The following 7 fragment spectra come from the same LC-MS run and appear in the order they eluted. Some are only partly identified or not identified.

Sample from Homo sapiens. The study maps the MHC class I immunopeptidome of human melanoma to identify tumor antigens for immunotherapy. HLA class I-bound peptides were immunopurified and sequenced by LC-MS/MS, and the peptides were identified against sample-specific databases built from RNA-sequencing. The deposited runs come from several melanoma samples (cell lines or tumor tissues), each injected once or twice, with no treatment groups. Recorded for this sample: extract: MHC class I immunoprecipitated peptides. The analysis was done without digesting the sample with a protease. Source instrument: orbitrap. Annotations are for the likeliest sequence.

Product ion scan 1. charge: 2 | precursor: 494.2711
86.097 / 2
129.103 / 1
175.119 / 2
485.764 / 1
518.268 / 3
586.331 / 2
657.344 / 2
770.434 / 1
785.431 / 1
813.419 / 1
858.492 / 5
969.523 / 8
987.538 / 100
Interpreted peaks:
ion	m/z
immonium L/I	86.097
y1+	175.119
p-NH3++	485.764
y5+	518.268
y6-NH3+	657.344
y7-NH3+	770.434
a8+	785.431
b8+	813.419
y8+	858.492
p+	987.538
Proposed sequence: EALRSGQAR
Match confidence: 90%

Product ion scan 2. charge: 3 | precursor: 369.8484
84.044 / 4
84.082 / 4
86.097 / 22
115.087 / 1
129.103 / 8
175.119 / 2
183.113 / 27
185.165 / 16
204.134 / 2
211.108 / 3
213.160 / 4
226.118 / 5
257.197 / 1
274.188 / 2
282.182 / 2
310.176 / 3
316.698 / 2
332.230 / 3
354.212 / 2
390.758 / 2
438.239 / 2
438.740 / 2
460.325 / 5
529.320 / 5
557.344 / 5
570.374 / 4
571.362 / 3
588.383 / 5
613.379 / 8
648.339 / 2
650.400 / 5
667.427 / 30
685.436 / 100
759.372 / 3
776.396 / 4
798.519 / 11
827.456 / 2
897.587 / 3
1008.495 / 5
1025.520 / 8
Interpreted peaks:
ion	m/z
immonium E-H2O	84.044
immonium K-NH3	84.082
y1+	175.119
y2+	274.188
y5+	613.379
y7-CH4SO+	827.456
Proposed sequence: ESMM[+15.9949]PNKVR
Match confidence: 50%
Competing matches: ESM[+15.9949]MPNKVR - 35%

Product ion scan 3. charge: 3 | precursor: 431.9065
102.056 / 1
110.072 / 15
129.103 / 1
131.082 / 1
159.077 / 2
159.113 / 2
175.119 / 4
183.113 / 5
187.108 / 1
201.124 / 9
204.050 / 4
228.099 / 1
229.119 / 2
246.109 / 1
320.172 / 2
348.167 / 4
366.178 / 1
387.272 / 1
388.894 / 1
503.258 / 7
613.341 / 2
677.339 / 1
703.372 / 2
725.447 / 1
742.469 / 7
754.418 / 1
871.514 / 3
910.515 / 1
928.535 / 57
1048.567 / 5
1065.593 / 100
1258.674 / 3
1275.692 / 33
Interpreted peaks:
ion	m/z
a1+	102.056
immonium H	110.072
y1+	175.119
a2+	201.124
b2+	229.119
b3-H2O+	348.167
b3+	366.178
y3+	387.272
y10+++	388.894
y6-NH3+	725.447
y6+	742.469
y7+	871.514
y8-H2O+	910.515
y8+	928.535
y9-NH3+	1048.567
y9+	1065.593
Proposed sequence: EVHGEAQRVLR
Match confidence: 99%

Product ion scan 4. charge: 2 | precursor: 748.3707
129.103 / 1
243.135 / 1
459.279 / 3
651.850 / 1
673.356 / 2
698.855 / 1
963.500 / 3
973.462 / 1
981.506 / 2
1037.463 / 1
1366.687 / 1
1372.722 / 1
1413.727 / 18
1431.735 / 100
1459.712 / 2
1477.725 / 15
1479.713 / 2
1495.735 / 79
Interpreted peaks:
ion	m/z
b2+	243.135
y4+	459.279
b8-CH4SO+	973.462
b8+	1037.463
y11+	1366.687
p+	1495.735
Proposed sequence: EIFKM[+15.9949]EQDARGR
Match confidence: 90%

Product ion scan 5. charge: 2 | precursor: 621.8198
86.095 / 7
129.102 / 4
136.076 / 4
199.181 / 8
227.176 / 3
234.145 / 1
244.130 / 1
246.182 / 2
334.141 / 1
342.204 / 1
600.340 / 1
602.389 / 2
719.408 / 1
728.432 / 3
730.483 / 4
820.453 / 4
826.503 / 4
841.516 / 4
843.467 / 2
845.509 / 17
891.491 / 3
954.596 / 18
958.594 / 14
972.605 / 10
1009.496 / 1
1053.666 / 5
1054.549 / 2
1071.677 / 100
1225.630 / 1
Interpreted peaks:
ion	m/z
immonium L/I	86.095
y1-H2O+	129.102
immonium Y	136.076
y2+	234.145
b3-H2O+	334.141
y6+	719.408
y7+	820.453
y8+	891.491
b9+	1009.496
y9+	1054.549
Proposed sequence: STYATTIRDSK
Match confidence: 90%

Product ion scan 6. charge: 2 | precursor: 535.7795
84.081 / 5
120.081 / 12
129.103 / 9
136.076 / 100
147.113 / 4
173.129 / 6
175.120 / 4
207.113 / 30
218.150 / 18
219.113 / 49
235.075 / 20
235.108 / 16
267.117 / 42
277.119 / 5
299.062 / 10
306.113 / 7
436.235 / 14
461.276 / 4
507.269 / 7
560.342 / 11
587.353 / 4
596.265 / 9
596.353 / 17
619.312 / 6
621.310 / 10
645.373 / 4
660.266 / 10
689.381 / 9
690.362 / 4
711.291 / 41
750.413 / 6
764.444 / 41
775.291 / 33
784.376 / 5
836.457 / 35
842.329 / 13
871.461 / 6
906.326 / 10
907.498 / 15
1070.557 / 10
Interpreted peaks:
ion	m/z
immonium K-NH3	84.081
immonium F	120.081
y1-H2O+	129.103
immonium Y	136.076
y1+	147.113
a2+	207.113
y2+	218.150
b2+	235.108
y4+	461.276
y5+	560.342
y6+	689.381
y7+	836.457
y8+	907.498
p+	1070.557
Proposed sequence: YAFEVKDAK
Match confidence: 99%

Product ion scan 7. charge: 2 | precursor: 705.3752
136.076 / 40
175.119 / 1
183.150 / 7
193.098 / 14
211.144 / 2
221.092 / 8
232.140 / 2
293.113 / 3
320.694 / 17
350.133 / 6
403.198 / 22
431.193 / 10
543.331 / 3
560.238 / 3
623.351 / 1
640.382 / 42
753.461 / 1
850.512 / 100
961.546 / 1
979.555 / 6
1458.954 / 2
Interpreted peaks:
ion	m/z
immonium Y	136.076
y1+	175.119
internal PL-CO	183.150
b2-H2O+	193.098
internal PL	211.144
internal GY	221.092
y2+	232.140
internal YE	293.113
y6++	320.694
internal GYE	350.133
a4+	403.198
b4+	431.193
y5+	543.331
b5+	560.238
y6-NH3+	623.351
y6+	640.382
y7+	753.461
y8+	850.512
y9-H2O+	961.546
y9+	979.555
Proposed sequence: [-17.0265]-QVGYEPLPPTIGR
Match confidence: 99%